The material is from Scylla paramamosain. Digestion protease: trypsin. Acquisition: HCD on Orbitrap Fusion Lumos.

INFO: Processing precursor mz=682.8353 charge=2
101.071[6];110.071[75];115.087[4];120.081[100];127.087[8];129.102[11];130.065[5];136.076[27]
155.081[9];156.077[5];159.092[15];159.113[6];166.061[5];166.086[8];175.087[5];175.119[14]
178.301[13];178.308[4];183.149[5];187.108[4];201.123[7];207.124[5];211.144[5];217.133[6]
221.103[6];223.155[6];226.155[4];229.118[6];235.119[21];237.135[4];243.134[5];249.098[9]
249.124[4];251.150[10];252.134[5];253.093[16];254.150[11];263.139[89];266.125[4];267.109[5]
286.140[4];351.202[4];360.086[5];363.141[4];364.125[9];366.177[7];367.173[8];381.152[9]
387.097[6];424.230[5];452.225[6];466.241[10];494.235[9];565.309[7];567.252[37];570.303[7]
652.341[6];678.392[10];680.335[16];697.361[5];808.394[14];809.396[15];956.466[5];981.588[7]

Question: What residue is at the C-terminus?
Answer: F (phenylalanine).

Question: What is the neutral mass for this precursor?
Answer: 1363.656 Da, from (m/z − 1.00728) × 2.

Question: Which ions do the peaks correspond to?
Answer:
120.081 F immonium
263.139 y2
110.071 H immonium
567.252 b5
253.093 internal HD
680.335 b6
808.394 b7
494.235 internal QHDI
381.152 internal QHD
166.086 y1
366.177 internal HDI
201.123 internal DI-CO
229.118 internal DI
159.113 a2
452.225 b4
652.341 a6
101.071 Q immonium
424.230 a4
187.108 b2
266.125 internal QH

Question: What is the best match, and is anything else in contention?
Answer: SVQHDIQFFPF (prob. 0.99)

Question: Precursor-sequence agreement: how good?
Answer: Calc. m/z 682.8353, error 0.0 ppm.